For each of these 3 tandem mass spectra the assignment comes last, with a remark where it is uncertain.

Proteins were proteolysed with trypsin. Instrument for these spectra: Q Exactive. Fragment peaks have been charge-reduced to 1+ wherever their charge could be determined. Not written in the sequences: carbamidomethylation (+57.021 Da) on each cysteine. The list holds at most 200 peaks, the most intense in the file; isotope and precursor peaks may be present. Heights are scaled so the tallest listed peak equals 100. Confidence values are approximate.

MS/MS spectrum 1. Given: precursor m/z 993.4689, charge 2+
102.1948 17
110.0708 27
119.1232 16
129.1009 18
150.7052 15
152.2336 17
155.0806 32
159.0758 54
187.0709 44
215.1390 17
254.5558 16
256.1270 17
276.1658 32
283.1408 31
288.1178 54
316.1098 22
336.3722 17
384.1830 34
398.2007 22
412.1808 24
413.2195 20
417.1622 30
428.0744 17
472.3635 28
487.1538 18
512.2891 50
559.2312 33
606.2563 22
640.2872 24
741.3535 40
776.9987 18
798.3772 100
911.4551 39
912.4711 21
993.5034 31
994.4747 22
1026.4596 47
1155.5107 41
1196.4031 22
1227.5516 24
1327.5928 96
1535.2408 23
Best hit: AATGEEVTAEDLGGGDVHTR selected as M+1
Confidence: high
Assigned peaks: y2+ (276.17); y3+ (413.22); y4+ (512.29); y7+ (741.35); y8+ (798.38); y9+ (911.46); y11+ (1155.51); y13+ (1327.59); b6+ (559.23); b4-H2O+ (283.14); b5-H2O+ (412.18); b7-H2O+ (640.29); TGE internal (288.12); GEE internal (316.11); imm. H (110.07)

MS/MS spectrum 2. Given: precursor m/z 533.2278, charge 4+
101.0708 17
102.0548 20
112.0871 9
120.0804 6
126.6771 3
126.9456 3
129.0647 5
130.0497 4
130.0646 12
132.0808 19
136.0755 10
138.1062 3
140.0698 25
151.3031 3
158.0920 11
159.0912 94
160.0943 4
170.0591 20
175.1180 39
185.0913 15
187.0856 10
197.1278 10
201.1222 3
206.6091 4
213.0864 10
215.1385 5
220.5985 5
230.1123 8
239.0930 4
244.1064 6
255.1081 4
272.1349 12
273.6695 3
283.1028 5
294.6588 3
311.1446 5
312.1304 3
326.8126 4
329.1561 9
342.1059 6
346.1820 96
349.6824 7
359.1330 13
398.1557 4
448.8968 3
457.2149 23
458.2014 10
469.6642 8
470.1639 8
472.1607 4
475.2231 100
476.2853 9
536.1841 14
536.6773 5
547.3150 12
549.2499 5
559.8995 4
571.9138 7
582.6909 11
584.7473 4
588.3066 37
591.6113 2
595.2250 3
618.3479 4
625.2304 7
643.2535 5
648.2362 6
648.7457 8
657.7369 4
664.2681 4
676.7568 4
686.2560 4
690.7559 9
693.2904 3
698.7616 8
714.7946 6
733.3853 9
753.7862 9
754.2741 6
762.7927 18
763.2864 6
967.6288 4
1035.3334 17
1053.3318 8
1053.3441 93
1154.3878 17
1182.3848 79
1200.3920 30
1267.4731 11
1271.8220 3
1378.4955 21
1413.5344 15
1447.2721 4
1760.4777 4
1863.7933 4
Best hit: ETWGDLTDDEITQLEGNR, carrying a calcium ion in place of two protons (+37.947 Da) at an undetermined site
Confidence: low
Assigned peaks: y1+ (175.12); y3+ (346.18); y4+ (475.22); y5+ (588.31); y5++ (294.66); y9++ (549.25); y11++ (664.27); y12++ (714.79); b10+ (1200.39); y1-NH3+ (158.09); y2-NH3+ (272.13); y3-NH3+ (329.16); y4-H2O+ (457.21); y4-NH3+ (458.20); y6-H2O++ (349.68); b2-H2O+ (213.09); b10-H2O+ (1182.38); a1+ (102.05); LT-H2O internal (197.13); LT internal (215.14); TQ internal (230.11); WG internal (244.11); WGD internal (359.13); imm. Q (101.07); imm. R-NH3 (112.09); imm. W (159.09); imm. W isotope (160.09)

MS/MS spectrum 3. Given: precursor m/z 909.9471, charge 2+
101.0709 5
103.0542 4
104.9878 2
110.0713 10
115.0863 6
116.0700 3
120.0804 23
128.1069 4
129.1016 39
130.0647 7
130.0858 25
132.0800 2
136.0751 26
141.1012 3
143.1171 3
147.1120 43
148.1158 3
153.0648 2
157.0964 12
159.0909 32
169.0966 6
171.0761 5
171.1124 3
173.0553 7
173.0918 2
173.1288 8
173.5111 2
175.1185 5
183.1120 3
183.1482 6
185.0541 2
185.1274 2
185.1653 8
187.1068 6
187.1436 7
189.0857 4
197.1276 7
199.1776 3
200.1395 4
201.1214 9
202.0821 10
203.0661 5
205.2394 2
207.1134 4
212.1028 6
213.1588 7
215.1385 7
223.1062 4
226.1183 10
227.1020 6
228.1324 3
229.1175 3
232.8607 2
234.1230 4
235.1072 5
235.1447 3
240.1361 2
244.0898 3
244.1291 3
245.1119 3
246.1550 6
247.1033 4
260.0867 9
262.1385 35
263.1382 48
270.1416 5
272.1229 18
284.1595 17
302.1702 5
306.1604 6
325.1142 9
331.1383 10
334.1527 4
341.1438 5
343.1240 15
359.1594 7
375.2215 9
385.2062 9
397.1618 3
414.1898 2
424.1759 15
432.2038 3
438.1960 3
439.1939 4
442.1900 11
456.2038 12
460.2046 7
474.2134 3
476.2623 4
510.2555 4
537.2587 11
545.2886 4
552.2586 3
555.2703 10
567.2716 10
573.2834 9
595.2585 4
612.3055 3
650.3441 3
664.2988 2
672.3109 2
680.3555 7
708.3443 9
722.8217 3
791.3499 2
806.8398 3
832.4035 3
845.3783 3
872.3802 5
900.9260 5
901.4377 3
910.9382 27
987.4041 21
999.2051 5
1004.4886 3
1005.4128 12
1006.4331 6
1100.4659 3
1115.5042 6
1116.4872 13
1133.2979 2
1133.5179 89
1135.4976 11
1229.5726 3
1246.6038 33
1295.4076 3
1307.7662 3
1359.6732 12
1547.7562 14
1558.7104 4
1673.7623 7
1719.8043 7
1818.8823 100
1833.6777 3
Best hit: unidentified